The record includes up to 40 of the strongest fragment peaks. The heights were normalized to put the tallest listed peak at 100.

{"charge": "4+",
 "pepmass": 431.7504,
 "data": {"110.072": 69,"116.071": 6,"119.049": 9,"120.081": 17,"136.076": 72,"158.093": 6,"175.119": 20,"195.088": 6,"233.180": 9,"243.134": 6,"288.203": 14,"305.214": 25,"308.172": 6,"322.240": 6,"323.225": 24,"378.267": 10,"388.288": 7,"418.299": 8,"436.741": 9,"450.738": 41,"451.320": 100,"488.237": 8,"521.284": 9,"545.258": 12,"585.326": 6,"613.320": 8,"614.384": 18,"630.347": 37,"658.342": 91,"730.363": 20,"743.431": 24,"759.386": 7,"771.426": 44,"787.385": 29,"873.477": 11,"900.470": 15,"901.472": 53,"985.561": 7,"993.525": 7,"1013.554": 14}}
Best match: IGHNVHLELPYK[+304.2071]
How sure: almost certain, 99%
Modified residues: a TMTpro tag on K12; Calculated mass: 1722.9742 Da; Mass error: -1.0 ppm; Share of listed intensity explained: 66%; Backbone bonds with an ion: 8 of 11; Species: Homo sapiens; Neutral mass: 1722.972 Da; Order not shown by the fragments: I1-H3, N4-V5
Marked peaks: y1 = 451.320, b6 = 658.342, Imm-Y = 136.076, Imm-H = 110.072, b7 = 771.426, b8²⁺ = 450.738, a6 = 630.347, whole tag = 305.214, a7 = 743.431, y2 = 614.384, b8 = 900.470, b9 = 1013.554, b5 = 521.284, int HNVH = 488.237, a9 = 985.561, int LE = 243.134, b3 = 308.172, int GH = 195.088

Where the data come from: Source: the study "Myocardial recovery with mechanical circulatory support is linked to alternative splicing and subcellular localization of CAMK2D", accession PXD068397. Taxonomy: Homo sapiens. Digestion: trypsin. Instrument for these spectra: Q Exactive HF-X. Peaks come from MaxQuant's processed lists, in which most multiply charged fragments are given as 1+.